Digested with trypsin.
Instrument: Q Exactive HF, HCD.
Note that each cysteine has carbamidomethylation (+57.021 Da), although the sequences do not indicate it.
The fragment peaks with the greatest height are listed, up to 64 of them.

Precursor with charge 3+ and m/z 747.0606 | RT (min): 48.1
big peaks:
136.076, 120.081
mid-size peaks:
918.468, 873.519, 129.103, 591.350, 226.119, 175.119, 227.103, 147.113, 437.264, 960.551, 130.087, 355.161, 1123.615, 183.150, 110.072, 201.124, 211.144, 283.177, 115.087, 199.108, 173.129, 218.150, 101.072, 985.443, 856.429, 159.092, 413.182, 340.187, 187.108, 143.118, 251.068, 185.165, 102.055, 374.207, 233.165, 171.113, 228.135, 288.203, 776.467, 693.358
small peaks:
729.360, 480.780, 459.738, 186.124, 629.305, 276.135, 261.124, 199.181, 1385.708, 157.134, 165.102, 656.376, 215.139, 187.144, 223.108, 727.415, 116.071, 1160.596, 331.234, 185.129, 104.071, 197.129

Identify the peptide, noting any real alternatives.
LPEWMTSASIYSPGKPYLAK
Est. probability: 0.99

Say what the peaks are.
- 136.076: imm(Y)
- 873.519: y8
- 129.103: y1-18
- 591.350: y5
- 147.113: y1
- 437.264: y8^2
- 960.551: y9
- 130.087: y1-17
- 1123.615: y10
- 183.150: a2
- 201.124: y2-17
- 211.144: b2
- 283.177: PGK internal
- 218.150: y2
- 985.443: b9-18
- 159.092: imm(W)
- 413.182: PEW internal
- 340.187: b3
- 102.055: imm(E)
- 374.207: PYL internal
- 776.467: y7
- 480.780: y9^2
- 656.376: PGKPYL internal
- 331.234: y3

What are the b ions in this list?
b2 and b3.